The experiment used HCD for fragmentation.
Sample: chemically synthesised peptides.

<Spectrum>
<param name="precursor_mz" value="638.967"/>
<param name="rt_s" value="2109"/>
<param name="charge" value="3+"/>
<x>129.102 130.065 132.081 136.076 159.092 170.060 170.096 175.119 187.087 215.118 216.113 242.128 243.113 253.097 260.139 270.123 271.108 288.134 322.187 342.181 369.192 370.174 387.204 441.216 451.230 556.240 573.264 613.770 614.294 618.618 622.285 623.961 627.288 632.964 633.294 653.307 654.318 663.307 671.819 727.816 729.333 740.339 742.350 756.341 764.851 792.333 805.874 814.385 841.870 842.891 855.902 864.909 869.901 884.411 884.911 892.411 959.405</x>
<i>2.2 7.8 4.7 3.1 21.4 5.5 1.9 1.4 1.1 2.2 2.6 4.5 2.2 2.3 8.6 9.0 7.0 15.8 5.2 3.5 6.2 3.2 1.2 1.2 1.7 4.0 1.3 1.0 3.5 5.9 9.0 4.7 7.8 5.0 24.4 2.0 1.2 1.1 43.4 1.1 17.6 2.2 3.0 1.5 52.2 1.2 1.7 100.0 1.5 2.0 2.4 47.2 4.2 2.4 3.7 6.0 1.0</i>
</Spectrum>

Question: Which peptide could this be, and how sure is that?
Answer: WTVADVRQGC[Carbamidomethyl]QYEFR (99%)

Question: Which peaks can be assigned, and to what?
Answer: y13²⁺ 814.385, y12²⁺ 764.851, y14²⁺ 864.909, y10²⁺ 671.819, precursor-NH3³⁺ 633.294, W immonium 159.092, y11²⁺ 729.333, b2 288.134, y9²⁺ 622.285, b2-H2O 270.123, a2 260.139, b3-H2O 369.192, y2 322.187, precursor-H2O³⁺ 632.964, y4 614.294, Y immonium 136.076, y5 742.350, y14-H2O²⁺ 855.902, y13-NH3²⁺ 805.874, y3 451.230, y12-NH3²⁺ 756.341, y1 175.119, b5 573.264, b6-H2O 654.318, b3 387.204, y10-NH3²⁺ 663.307, y7 959.405, y9-NH3²⁺ 613.770